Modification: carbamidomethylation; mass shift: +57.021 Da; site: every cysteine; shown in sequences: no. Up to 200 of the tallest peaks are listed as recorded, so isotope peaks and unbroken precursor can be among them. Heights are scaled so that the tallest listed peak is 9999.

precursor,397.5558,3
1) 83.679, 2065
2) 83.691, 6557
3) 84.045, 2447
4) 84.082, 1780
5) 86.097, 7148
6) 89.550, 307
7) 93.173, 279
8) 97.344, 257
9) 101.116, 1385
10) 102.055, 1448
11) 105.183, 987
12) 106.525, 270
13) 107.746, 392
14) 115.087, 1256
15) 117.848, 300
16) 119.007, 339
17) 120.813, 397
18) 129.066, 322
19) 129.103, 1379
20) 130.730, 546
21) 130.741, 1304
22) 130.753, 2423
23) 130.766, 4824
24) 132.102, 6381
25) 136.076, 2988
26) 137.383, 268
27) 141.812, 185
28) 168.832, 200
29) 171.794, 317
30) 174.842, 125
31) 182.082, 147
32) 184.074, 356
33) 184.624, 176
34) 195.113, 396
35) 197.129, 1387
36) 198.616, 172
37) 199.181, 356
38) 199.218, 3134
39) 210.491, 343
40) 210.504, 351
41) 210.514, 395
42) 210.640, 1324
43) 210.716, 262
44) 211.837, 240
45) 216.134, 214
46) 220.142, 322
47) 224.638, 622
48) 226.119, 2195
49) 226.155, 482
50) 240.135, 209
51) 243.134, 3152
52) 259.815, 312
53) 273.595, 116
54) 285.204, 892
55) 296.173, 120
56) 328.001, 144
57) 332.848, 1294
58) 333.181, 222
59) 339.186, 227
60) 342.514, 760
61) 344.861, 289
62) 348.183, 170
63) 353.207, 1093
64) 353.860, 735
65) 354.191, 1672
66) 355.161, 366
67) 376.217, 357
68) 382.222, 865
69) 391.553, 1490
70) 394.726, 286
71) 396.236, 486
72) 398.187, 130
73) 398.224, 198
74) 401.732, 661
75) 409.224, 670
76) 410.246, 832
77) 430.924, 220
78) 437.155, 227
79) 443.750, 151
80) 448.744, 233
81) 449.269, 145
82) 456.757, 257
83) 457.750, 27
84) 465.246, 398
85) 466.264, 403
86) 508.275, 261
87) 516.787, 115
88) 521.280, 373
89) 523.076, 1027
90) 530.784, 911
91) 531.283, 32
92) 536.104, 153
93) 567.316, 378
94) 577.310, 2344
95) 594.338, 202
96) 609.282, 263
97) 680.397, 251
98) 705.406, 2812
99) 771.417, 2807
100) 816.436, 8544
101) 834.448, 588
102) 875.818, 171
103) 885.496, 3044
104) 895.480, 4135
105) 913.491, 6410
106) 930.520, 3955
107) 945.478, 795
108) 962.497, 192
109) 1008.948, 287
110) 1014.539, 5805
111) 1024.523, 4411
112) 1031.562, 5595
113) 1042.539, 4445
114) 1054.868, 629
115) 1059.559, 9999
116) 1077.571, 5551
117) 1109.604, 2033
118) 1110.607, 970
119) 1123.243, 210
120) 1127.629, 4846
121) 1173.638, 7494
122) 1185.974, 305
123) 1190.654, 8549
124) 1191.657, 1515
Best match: RKYEKPQEL (very high, 99%)
Modifications: none | Molecular formula: C53H87N15O16 | Precursor error: +0.0 ppm | Taxon: Homo sapiens | Precursor neutral mass: 1189.646 Da | Order not shown by the fragments: R1-K2
Peak identities: E-H2O immonium 84.045; K-NH3 immonium 84.082; L/I immonium 86.097; E immonium 102.055; y1 132.102; Y immonium 136.076; b3++ 224.638; y2-H2O 243.134; b2 285.204; b5++ 353.207; int. PQE 355.161; p-H2O+++ 391.553; b6++ 401.732; b7-H2O++ 456.757; b8-H2O++ 521.280; b4 577.310; b5 705.406; b7-NH3 913.491; b7 930.520; a8 1031.562; b8-NH3 1042.539; b8 1059.559; p 1190.654; p iso1 1191.657

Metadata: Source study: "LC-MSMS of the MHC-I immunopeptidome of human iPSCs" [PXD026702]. Species sampled: Homo sapiens. Data were acquired on peptides that had not been treated with a protease. Measurements were performed with Q Exactive HF as the instrument.